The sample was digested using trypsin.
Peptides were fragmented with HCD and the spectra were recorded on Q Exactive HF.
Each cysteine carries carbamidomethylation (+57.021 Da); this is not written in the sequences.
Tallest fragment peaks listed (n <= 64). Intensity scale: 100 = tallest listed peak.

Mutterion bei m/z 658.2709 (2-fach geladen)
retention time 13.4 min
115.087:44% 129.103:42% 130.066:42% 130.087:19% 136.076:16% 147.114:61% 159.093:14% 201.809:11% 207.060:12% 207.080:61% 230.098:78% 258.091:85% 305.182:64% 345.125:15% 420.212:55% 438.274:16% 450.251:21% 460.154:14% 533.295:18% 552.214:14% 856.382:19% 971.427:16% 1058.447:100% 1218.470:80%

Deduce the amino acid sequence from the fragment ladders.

The precursor ion (m/z 658.2709, charge 2+) has a neutral mass of 1314.527 Da.

We read the y series from the C-terminus, starting from water plus a proton (19.018):
y1 147.114: +128.096 = K
y3 305.182: +158.068 = a gap consistent with A + S, or G + T
y4 420.212: +115.030 = D
y5 533.295: +113.083 = L/I
y7 856.382: +323.087 = a gap consistent with C(+57.02) + Y
y8 971.427: +115.045 = D
y9 1058.447: +87.020 = S
y10 1218.470: +160.023 = C(+57.02)
Taking the last y ion from MH+ leaves 97.06 = P

The b ions, taken from the N-terminus, build up from a proton (1.007):
b2 258.091: +257.084 = a gap consistent with C(+57.02) + P, or E + Q
b3 345.125: +87.034 = S
b4 460.154: +115.029 = D

These singly charged ions give only part of the sequence: PCSD[gap 323.087]LD[gap 158.068]K. Read L as L or I.

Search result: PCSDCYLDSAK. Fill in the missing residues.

C[+57.0215]Y weighs 323.094, for the gap of 323.087.
SA weighs 158.069, for the gap of 158.068.
Its calculated mass is 1314.522 Da, and the precursor gives 1314.527.

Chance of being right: 99%
Peak labels: 1058.45 -> y9, 258.09 -> b2, 1218.47 -> y10, 230.10 -> a2, 305.18 -> y3, 147.11 -> y1, 420.21 -> y4, 129.10 -> y1-H2O, 856.38 -> y7, 130.09 -> y1-NH3, 533.30 -> y5, 971.43 -> y8, 136.08 -> Imm-Y, 345.13 -> b3, 460.15 -> b4, 552.21 -> internal DCYL